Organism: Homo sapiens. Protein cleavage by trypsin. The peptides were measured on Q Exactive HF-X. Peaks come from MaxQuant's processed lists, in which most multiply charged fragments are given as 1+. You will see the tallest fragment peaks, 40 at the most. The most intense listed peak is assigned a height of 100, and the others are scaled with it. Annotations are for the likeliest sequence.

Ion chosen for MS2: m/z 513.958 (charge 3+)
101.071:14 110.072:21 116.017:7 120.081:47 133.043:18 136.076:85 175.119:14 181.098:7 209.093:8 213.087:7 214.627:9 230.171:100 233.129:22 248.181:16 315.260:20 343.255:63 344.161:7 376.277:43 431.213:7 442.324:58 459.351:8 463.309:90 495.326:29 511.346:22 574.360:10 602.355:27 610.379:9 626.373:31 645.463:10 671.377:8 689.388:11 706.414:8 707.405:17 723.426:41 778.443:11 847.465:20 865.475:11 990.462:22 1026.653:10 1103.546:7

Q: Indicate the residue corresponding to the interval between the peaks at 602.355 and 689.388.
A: The gap is 87.033, which matches serine (S), residue mass 87.032.

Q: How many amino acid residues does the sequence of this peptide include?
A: Its length is 9 residues.

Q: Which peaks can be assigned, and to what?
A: immonium Q (101.071), immonium C(cam) (133.043), immonium Y (136.076), cleaved tag (230.171), a1+ (315.260), b1+ (343.255), y1+ (376.277), b2+ (442.324), y2+ (463.309), a3+ (574.360), b3+ (602.355), y3+ (626.373), b4-H2O+ (671.377), b4+ (689.388), y4+ (723.426)

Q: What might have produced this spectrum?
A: (+229.16)-IVC(+57.02)SQPYSK(+229.16)
Confidence: almost certain, 99%

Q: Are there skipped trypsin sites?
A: It has none.

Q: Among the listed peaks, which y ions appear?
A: y1, y2, y3 and y4.

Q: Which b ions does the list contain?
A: b1, b2, b3 and b4.

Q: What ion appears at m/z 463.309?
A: For m/z 463.309, the assignment is y2+: the last 2 residues (SK), charge 1+.